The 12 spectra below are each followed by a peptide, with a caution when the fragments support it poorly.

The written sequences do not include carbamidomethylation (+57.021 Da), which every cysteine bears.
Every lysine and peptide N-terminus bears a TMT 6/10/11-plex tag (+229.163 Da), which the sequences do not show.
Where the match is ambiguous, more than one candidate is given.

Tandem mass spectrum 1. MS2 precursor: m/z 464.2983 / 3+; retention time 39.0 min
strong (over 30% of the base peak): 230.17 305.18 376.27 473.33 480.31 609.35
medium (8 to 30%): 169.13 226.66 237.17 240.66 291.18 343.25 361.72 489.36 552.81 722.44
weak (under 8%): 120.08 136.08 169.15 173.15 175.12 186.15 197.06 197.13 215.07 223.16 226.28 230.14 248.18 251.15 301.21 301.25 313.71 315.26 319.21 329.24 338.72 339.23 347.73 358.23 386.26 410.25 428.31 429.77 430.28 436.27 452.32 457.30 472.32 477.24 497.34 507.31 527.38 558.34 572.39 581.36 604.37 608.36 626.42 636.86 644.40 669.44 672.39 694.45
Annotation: y1 +K at 376.27, y2 +P at 473.33, y2^2 at 237.17, y3 +V at 572.39, y4 +P at 669.44, b1 +L at 343.25, b2 +H at 480.31, b2^2 at 240.66, b3 +E at 609.35, b3^2 at 305.18, b4 +L at 722.44, b4^2 at 361.72, b5^2 +P at 410.25, a1 at 315.26, a2 at 452.32, a3 at 581.36, a4 at 694.45, int(PV-28) at 169.13, int(PV) at 197.13, whole tag at 230.17
Likeliest peptide: LHELPVPK (confident)
Explained intensity: 69%

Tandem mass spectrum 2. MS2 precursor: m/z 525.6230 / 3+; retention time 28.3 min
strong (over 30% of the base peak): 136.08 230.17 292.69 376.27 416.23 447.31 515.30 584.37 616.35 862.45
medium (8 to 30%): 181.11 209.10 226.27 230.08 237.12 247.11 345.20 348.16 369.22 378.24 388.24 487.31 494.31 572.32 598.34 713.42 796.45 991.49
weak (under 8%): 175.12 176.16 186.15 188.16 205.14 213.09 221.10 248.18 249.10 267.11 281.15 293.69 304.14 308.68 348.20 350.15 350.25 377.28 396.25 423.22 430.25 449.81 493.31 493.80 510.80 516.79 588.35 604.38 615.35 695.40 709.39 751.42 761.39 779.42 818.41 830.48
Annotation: y1 +K at 376.27, y2 +A at 447.31, y3 +H at 584.37, y3^2 at 292.69, y4 +E at 713.42, y5 +T(-h2o) at 796.45, b1 +D at 345.20, b2 +A at 416.23, b3 +V at 515.30, b4 +T at 616.35, b5 +Y at 779.42, b6 +T(-h2o) at 862.45, b7 +E at 991.49, y4-18 at 695.40, y4-18^2 at 348.20, b4-18 at 598.34, a2 at 388.24, a3 at 487.31, a4 at 588.35, a5 at 751.42, int(HA-28) at 181.11, int(HA) at 209.10, int(T(-h2o)E) at 213.09, int(YT(-h2o)) at 247.11, int(EH-18) at 249.10, int(EH) at 267.11, int(TYT(-h2o)) at 348.16, int(T(-h2o)EH) at 350.15, immonium Y at 136.08, whole tag at 230.17
Likeliest peptide: DAVTYT(-h2o)EHAK (likely); else DAVTYTE(-h2o)HAK (unlikely)

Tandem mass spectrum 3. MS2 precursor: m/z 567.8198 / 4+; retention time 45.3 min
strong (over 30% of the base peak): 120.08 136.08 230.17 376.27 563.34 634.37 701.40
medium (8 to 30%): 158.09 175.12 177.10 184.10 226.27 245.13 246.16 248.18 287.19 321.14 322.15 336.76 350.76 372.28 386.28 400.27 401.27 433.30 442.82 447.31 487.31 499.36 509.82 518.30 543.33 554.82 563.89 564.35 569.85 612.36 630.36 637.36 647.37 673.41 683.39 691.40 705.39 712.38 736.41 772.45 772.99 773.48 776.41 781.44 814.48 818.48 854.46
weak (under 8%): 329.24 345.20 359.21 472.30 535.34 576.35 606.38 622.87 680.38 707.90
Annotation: y1 +R at 175.12, y7 at 781.44, y8^2 +K at 569.85, y10^2 +FE at 707.90, y11^2 +G at 736.41, b1 +G at 287.19, b2 +I at 400.27, b3 +Y at 563.34, b4 +A at 634.37, b6 +YG at 854.46, y1-17 at 158.09, a2 at 372.28, a3 at 535.34, a4 at 606.38, int(GFEK) at 691.40, immonium F at 120.08, immonium Y at 136.08, whole tag at 230.17
Likeliest peptide: GIYAYGFEKPS(-h2o)AIQQR (likely)

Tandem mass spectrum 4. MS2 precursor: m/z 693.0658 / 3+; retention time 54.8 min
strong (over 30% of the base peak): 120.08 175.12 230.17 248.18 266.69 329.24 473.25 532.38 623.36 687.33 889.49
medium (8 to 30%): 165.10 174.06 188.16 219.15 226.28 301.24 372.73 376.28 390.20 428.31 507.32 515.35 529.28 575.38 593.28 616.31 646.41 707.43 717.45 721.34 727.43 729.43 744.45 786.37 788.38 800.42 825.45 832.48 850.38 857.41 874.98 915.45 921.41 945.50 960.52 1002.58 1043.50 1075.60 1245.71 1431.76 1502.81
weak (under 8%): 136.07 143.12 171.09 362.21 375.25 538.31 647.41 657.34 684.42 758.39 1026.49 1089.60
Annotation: y1 +R at 175.12, y2 +K at 532.38, y2^2 at 266.69, y4 +PD at 744.45, y4^2 at 372.73, y6 +LW(diox) at 1075.60, y6^2 at 538.31, y8 +GI at 1245.71, y8^2 at 623.36, y10 +AD at 1431.76, y11 +A at 1502.81, y12^2 +F at 825.45, y13^2 +V at 874.98, b1 +V at 329.24, b2 +V at 428.31, b3 +F at 575.38, b4 +A at 646.41, b5 +A at 717.45, b6 +D at 832.48, b7 +G at 889.49, b8 +I at 1002.58, y2-17 at 515.35, y4-17 at 727.43, y5-17 at 945.50, y5-17^2 at 473.25, a1 at 301.24, immonium F at 120.08, whole tag at 230.17
Likeliest peptide: VVFAADGILW(diox)PDKR (probable)
Explained intensity: 62%

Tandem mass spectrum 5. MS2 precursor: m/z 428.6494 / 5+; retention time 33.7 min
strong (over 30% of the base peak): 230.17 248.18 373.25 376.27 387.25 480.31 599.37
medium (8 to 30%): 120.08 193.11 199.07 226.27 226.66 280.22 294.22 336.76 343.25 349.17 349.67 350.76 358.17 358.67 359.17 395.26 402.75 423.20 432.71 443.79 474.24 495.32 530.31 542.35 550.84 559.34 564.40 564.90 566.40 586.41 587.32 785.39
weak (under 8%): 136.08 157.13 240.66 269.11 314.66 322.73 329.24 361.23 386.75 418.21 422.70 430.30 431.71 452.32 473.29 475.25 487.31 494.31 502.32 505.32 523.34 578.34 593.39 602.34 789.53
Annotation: y1 +K at 376.27, y3 +S(-h2o)G at 502.32, y4 +P at 599.37, b1^2 +K at 294.22, b2^2 +G at 322.73, b3^2 +E at 387.25, b4^2 +I at 443.79, b5^2 +T at 494.31, b7-18^2 at 578.34, int(GEVH) at 423.20, whole tag at 230.17
Likeliest peptide: KGEITGEVHMPS(-h2o)GK (probable)
Explained intensity: 31%

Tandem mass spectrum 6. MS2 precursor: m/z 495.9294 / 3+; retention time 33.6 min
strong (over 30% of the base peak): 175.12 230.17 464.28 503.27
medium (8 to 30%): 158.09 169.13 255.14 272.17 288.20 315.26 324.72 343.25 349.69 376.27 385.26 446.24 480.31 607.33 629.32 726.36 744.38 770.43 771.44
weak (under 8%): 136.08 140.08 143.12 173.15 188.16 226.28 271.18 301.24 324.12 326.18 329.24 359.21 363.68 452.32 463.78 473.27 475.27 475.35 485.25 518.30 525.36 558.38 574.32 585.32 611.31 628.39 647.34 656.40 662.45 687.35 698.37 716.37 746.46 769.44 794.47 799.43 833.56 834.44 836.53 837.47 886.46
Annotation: y1 +R at 175.12, y2 +L at 288.20, y4 +TE at 518.30, y5 +E(-h2o) at 629.32, y7 +GI at 799.43, y8 +S at 886.46, b1 +E at 359.21, b2 +S at 446.24, b3 +G at 503.27, b5 +PS at 687.35, b6 +G at 744.38, y1-17 at 158.09, y2-17 at 271.18, y5-18 at 611.31, b3-18 at 485.25, b6-18 at 726.36, a3 at 475.27, a6 at 716.37, whole tag at 230.17
Likeliest peptide: ESGPSGIE(-h2o)TELR (possible); else ESGPSGIET(-h2o)ELR (unlikely); else ESGPSGIETE(-h2o)LR (unlikely)

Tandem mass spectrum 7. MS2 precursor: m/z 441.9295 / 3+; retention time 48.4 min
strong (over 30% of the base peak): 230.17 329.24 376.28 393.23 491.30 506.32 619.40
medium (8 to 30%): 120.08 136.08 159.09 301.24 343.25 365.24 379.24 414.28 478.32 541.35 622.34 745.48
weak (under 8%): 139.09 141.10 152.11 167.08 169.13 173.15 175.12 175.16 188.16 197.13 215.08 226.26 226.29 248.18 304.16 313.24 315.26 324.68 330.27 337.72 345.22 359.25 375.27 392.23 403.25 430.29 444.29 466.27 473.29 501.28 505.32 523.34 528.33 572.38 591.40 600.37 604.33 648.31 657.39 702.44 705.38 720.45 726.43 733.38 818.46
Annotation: y1 +K at 376.28, y2 +D at 491.30, y3 +M at 622.34, y4 +T(-h2o) at 705.38, y5 +L at 818.46, y6^2 +L at 466.27, b1 +Y at 393.23, b2 +L at 506.32, b3 +L at 619.40, b4 +T(-h2o) at 702.44, y2-18 at 473.29, y3-18 at 604.33, a1 at 365.24, a2 at 478.32, a3 at 591.40, int(LT(-h2o)-28) at 169.13, int(LT(-h2o)) at 197.13, int(T(-h2o)M) at 215.08, immonium Y at 136.08, whole tag at 230.17
Likeliest peptide: YLLT(-h2o)MDK (probable)
Explained intensity: 64%

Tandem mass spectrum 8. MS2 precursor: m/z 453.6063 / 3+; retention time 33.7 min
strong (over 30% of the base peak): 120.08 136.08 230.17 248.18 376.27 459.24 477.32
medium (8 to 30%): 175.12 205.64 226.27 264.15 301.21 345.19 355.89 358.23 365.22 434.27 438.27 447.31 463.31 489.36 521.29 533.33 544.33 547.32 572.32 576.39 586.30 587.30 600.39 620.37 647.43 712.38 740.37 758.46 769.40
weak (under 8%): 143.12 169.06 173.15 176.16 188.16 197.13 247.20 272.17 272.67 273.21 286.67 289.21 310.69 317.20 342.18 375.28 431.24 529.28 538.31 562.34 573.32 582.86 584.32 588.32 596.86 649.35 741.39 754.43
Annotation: y1 +K at 376.27, y2 +S at 463.31, y3 +L at 576.39, b1 +S at 317.20, b3 +PD at 529.28, b4 +G at 586.30, a1 at 289.21, whole tag at 230.17
Likeliest peptide: SPDGPVLSK isolated at M+1 (likely)

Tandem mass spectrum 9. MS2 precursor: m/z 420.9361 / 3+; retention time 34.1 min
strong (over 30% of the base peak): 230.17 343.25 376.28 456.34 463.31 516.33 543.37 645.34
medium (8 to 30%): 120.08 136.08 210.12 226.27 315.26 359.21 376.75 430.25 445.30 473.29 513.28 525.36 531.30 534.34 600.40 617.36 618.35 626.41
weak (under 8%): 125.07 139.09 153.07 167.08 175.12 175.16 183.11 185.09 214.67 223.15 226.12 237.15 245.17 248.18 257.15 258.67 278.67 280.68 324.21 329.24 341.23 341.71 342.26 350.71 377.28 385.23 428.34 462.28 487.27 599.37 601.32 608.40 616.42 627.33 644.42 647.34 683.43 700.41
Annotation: -
Likeliest peptide: unassigned

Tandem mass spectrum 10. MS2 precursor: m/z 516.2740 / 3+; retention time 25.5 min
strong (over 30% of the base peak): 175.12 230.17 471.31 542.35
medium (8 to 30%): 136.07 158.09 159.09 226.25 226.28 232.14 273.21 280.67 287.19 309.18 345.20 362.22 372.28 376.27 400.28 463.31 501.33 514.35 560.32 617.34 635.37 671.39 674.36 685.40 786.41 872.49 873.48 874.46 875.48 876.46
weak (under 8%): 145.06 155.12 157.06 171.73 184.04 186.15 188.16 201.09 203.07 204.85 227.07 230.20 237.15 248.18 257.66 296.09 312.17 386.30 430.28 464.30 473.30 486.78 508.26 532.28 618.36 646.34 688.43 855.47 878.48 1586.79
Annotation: y1 +K at 376.27, y2 +S at 463.31, y3 +D(-h2o) at 560.32, y3^2 at 280.67, y4 +G at 617.34, y4^2 at 309.18, y5 +G at 674.36, b1 +G at 287.19, b2 +L at 400.28, b3 +A at 471.31, b4 +A at 542.35, b5 +E at 671.39, b6 +D at 786.41, a2 at 372.28, whole tag at 230.17
Likeliest peptide: GLAAEDSGGD(-h2o)SK (probable)
Explained intensity: 48%

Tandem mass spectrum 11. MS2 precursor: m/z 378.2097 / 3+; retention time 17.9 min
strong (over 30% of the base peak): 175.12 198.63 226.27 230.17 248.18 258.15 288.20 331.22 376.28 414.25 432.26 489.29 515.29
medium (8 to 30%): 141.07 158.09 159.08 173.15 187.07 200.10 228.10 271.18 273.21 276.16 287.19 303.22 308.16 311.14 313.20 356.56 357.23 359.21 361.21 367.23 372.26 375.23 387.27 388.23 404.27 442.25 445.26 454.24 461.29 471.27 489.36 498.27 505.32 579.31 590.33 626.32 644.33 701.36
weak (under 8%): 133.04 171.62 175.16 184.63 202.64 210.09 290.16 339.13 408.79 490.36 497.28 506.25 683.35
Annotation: y1 +R at 175.12, y2 +L at 288.20, y3 +S at 375.23, y5 +GT(-h2o) at 515.29, y5^2 at 258.15, y6 +E at 644.33, y7 +G at 701.36, b1 +T at 331.22, b2 +T at 432.26, b3 +G at 489.29, y1-17 at 158.09, y2-17 at 271.18, y3-18 at 357.23, y5-18 at 497.28, y5-17 at 498.27, y6-18 at 626.32, y7-18 at 683.35, b2-18 at 414.25, a1 at 303.22, a2 at 404.27, a3 at 461.29, int(GT(-h2o)) at 141.07, int(TG) at 159.08, int(GE) at 187.07, int(GT(-h2o)S-18) at 210.09, int(GT(-h2o)S) at 228.10, whole tag at 230.17
Likeliest peptide: TTGEGT(-h2o)SLR (likely); else TTGEGTS(-h2o)LR (unlikely)

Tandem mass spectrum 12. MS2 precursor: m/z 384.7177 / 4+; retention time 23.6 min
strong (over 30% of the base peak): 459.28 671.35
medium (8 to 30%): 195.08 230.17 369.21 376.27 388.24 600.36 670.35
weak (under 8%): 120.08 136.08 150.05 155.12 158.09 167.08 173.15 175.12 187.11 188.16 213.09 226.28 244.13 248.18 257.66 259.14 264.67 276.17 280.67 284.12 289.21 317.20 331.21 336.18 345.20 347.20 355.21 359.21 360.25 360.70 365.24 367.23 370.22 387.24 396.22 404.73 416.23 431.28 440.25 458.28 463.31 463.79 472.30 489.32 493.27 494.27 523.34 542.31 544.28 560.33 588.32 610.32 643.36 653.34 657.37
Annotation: y1 +R at 175.12, y2 +T at 276.17, y3 +A at 347.20, y5^2 +GT(-h2o) at 244.13, y6 +G at 544.28, y7 +L at 657.37, b2 +EL at 472.30, b3 +Q at 600.36, b4^2 +H at 369.21, b5^2 +A at 404.73, b6^2 +A at 440.25, y1-17 at 158.09, y2-17 at 259.14, b4-17^2 at 360.70, b5-17^2 at 396.22, a1 at 331.21, whole tag at 230.17
Likeliest peptide: ELQHAALGGT(-h2o)ATR (probable)
Explained intensity: 19%

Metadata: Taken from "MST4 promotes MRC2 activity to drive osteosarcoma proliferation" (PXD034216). The analysed material came from Homo sapiens. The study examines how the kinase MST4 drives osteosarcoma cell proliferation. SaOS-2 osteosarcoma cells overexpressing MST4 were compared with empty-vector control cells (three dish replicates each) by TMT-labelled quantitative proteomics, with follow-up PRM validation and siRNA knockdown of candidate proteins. Recorded for this sample: strain: SaOS-2; material: osteosarcoma cells; tmt mix: MST4 overexpression and empty vector control, three replicates each. The proteins were cleaved with trypsin. Precursors were fragmented using HCD; instrument: Orbitrap Fusion.